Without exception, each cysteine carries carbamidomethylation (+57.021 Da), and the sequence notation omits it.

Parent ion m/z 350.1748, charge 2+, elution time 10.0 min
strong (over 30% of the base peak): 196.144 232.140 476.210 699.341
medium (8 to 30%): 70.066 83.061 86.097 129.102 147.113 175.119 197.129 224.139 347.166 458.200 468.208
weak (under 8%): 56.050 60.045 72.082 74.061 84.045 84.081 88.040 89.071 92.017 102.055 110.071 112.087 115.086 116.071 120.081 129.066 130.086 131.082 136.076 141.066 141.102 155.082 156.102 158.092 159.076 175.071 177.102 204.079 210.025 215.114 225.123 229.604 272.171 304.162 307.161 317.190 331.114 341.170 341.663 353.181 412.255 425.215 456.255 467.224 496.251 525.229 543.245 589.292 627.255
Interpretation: APPSDGR
Reliability: 60%
Next best: none
Labelled peaks:
  699.341 prec
  232.140 y2
  347.166 y3
  468.208 b5
  70.066 imm. P
  175.119 y1
  353.181 b4
  112.087 imm. R-NH3
  158.092 y1-NH3
  341.170 prec-H2O^2
  88.040 imm. D
  341.663 prec-NH3^2
  60.045 imm. S
  525.229 b6
  141.102 a2
  215.114 y2-NH3

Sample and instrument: Affinity-purification mass spectrometry was used to map physical interactions between 26 SARS-CoV-2 proteins, used as baits, and human host proteins in cultured human cells, to find druggable host factors. Proteins were digested with trypsin. Run on Q Exactive Plus.